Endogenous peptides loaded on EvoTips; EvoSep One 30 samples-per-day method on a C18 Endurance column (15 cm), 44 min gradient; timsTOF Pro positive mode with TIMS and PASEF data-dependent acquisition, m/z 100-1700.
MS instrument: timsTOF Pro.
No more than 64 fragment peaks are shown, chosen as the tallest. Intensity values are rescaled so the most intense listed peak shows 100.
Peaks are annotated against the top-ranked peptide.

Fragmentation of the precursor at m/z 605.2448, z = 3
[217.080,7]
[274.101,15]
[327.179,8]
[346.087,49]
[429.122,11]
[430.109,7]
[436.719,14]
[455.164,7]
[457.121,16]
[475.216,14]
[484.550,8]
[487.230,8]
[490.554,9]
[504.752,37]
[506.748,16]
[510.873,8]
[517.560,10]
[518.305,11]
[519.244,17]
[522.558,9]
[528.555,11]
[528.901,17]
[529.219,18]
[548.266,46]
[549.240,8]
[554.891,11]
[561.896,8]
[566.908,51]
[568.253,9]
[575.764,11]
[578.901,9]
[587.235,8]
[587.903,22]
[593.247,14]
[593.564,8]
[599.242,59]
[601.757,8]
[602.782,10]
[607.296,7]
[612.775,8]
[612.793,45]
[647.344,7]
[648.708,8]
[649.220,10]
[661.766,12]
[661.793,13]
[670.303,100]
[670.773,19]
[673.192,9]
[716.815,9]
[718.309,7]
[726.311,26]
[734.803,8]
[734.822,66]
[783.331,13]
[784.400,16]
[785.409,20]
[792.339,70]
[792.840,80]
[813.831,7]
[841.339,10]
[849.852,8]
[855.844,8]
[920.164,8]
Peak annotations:
y4: 518.31
y5: 647.34
y6: 784.40
y8++: 504.75
y9++: 548.27
y10++: 612.79
y11++: 670.30
y12++: 734.82
y13++: 792.34
y14++: 849.85
b3: 346.09
b11++: 648.71
y11-NH3++: 661.79
y12-NH3++: 726.31
y13-H2O++: 783.33
y14-NH3++: 841.34
b4-H2O: 457.12
p-H2O+++: 599.24
internal-ES: 217.08
y13++ iso1: 792.84
Proposed sequence: DDDEDESHSHESRQK
Estimated probability: 99%
Other candidates: nothing close
PTMs: none | Molecular formula: C69H104N24O34 | Precursor mass error: -1.2 ppm | Matched intensity: 57% | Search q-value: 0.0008 | Protein: Legumin J-like (LOC101501269, A0A1S2XVG1) | Organism: Cicer arietinum | Order taken from the database: H8-S9, S12-K15